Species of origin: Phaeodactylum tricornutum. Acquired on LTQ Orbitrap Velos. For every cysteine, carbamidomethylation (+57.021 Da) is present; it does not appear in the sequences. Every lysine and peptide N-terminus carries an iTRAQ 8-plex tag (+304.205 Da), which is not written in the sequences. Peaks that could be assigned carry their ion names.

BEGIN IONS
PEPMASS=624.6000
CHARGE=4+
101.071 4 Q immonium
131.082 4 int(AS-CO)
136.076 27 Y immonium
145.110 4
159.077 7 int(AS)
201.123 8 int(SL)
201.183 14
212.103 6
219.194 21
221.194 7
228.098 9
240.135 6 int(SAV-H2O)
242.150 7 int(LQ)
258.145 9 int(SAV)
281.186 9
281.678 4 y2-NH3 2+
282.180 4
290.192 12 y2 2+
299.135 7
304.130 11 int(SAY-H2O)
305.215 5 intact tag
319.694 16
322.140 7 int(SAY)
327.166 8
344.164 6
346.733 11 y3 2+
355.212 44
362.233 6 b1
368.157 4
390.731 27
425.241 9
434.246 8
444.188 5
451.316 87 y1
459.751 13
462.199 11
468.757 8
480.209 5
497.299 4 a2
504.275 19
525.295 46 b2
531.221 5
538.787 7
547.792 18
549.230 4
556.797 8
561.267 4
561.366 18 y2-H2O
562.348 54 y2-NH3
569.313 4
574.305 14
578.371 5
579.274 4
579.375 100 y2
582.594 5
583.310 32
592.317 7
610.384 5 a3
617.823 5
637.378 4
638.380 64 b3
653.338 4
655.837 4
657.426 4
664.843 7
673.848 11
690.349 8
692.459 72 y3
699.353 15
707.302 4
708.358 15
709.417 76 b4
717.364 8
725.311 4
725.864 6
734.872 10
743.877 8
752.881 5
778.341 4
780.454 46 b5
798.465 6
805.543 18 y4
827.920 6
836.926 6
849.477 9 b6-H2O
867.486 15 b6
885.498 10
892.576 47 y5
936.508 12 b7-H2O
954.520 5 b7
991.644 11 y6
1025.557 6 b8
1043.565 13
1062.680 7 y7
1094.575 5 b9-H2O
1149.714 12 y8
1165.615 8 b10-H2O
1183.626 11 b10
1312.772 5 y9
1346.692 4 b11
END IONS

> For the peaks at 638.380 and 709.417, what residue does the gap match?
The spacing of 71.037 matches alanine (A), whose residue mass is 71.037.

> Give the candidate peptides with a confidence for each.
GYLAASSASAYSAVSLLQK
Certainty: 99%
Other candidates: n/a

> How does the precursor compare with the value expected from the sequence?
The deviation from the calculated m/z of 624.6046 is -7.4 ppm.

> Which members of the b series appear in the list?
b1, b2, b3, b4, b5, b6, b7, b8, b10 and b11.

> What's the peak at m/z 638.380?
The peak at m/z 638.380 is assigned to b3, which represents the first 3 residues (GYL), charge 1+.